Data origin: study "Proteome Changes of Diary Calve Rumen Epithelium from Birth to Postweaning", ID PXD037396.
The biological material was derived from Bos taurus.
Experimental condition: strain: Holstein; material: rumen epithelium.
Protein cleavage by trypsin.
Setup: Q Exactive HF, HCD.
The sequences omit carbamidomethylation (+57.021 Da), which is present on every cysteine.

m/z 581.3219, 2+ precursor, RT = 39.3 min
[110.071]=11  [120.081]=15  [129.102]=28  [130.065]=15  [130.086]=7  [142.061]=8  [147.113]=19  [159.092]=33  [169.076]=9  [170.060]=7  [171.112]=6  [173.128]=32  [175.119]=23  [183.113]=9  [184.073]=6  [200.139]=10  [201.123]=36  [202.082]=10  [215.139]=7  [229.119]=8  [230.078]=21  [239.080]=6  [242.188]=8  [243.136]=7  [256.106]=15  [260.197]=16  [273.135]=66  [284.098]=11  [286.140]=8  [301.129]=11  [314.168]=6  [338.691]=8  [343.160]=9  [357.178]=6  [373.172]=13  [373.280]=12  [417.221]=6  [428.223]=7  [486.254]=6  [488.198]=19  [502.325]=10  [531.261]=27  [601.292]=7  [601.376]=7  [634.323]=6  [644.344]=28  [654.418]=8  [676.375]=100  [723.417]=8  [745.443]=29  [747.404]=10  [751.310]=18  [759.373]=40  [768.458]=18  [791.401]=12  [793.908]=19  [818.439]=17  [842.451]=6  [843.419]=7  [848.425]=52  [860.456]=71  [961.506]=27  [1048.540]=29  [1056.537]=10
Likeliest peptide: ISLGDP[+15.9949]AAVFR
Assignment confidence: 0.35
Observed mass: 1160.629 Da
Fragment annotation:
120.081 F immonium
173.128 a2
175.119 y1
183.113 b2-H2O
201.123 b2
286.140 int LGD
338.691 y6++
373.172 int SLGD
486.254 b5
676.375 y6
791.401 y7
848.425 y8
961.506 y9
1048.540 y10